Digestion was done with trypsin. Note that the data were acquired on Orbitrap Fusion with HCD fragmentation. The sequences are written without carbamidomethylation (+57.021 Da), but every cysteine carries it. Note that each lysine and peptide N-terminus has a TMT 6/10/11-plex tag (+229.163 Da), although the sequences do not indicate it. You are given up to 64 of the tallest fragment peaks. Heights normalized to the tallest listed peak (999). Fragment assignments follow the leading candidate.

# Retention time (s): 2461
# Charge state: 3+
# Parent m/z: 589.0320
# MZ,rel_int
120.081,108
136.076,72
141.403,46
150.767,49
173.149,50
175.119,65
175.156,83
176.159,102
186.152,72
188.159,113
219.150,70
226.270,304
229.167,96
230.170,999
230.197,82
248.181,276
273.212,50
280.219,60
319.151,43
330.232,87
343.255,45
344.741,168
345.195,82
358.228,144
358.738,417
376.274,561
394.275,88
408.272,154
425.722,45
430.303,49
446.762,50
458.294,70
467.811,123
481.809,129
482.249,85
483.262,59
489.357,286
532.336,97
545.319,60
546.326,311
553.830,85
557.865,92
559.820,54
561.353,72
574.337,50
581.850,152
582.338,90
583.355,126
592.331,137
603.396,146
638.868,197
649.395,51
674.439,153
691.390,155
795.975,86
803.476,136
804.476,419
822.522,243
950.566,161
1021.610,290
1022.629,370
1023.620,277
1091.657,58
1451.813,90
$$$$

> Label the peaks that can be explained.
y1 +K: 376.274
y2 +L: 489.357
y3 +N: 603.396
y4 +A: 674.439
y5 +E: 803.476
y6 +F: 950.566
b2++ +KE: 358.738
b3++ +V: 408.272
b4++ +F: 481.809
b5 +E: 1091.657
b5++: 546.326
b6++ +A: 581.850
b7++ +N: 638.868
parent-NH3+++: 583.355
immonium F: 120.081
tag ion: 230.170

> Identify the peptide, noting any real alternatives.
* KEVFEANLK - very high, 99%

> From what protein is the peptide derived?
DENN domain-containing protein 3 (DENND3, A2RUS2), residues 790 to 798.